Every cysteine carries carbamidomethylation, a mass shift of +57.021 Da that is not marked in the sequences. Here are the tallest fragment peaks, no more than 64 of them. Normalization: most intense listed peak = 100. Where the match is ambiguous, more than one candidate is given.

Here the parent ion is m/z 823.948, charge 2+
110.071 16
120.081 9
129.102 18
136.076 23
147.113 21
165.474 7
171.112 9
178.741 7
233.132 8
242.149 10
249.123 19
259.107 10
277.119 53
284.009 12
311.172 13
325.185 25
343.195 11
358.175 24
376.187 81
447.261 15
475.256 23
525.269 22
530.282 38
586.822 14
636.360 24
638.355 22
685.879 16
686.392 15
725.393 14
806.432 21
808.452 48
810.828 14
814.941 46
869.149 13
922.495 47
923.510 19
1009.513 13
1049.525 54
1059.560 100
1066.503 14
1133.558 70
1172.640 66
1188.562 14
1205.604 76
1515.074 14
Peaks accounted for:
147.11,y1 +K
525.27,y4 +TNY
638.36,y5 +I
808.45,y7 +GI
922.50,y8 +N
1059.56,y9 +H
530.28,y9^2
1172.64,y10 +I
586.82,y10^2
636.36,y11^2 +V
277.12,b2 +EF
376.19,b3 +V
475.26,b4 +V
725.39,b6 +IH
129.10,y1-18
259.11,b2-18
358.18,b3-18
249.12,a2
447.26,a4
814.94,precursor-18^2
171.11,GI internal
110.07,immonium H
120.08,immonium F
136.08,immonium Y
Call: EFVVIHNGIITNYK
Assignment confidence: confident, 99%
Elemental formula: C77H119N19O21
Theoretical neutral mass: 1645.8828 Da
Backbone bonds with an ion: 9 of 13
From protein: Glutamine--fructose-6-phosphate aminotransferase [isomerizing] 2 (GFPT2, O94808)
Protein's organism: Homo sapiens
Precursor neutral mass: 1645.881 Da

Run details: Sampled organism(s): Homo sapiens. Dissociation method: HCD.